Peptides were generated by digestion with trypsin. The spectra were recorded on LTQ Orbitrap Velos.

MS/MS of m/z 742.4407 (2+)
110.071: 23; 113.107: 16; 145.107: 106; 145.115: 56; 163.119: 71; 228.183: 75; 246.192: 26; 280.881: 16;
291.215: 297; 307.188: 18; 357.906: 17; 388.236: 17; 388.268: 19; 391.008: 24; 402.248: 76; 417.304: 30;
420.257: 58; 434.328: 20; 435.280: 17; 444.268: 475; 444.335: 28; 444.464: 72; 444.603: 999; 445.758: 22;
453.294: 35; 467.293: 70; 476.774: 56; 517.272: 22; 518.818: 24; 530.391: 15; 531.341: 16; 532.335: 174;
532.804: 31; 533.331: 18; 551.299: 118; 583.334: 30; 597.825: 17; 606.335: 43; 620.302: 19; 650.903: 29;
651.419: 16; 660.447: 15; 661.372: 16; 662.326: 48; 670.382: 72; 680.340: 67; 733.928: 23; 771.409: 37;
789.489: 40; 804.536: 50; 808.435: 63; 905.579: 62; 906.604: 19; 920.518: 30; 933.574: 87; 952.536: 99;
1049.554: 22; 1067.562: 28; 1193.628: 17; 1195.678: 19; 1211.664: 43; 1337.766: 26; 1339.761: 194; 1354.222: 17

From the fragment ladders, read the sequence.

Given a precursor m/z of 742.4407 and a charge of 2+, the neutral mass equals 1482.867 Da.

y fragments, read from the C-terminus, starting with one water and one proton (19.018):
y1 291.215: +272.197 = K(+144.10)
y2 420.257: +129.042 = E
y3 551.299: +131.042 = M
y4 680.340: +129.041 = E
y5 952.536: +272.196 = K(+144.10)
y6 1067.562: +115.026 = D
Beyond the last y ion, up to the whole peptide (MH+): 416.31 = K(+144.10) with the terminal +144.10

b series (read from the N-terminus; start 1.007, a proton):
b1 417.304: +416.297 = K(+144.10) with the terminal +144.10
b2 532.335: +115.031 = D
b3 804.536: +272.201 = K(+144.10)
b4 933.574: +129.038 = E
Difference between MH+ less water and the last b ion: 532.29 = a stretch that the mass alone does not identify

The matching sequence is (itraq4)-K(itraq4)DK(itraq4)EMEK(itraq4), which has a calculated mass of 1482.856 Da.

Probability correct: 99%
Marked peaks:
- cleaved tag, 145.11
- y1, 291.22
- y2-H2O, 402.25
- b1, 417.30
- y2, 420.26
- b4++, 467.29
- y5++, 476.77
- int DK(itraq4)E, 517.27
- b2, 532.34
- b5++, 532.80
- b2 isotope, 533.33
- y3, 551.30
- y4-H2O, 662.33
- y4, 680.34
- parent-NH3++, 733.93
- b3, 804.54
- a4, 905.58
- b4, 933.57
- y5, 952.54
- y6-H2O, 1049.55
- y6, 1067.56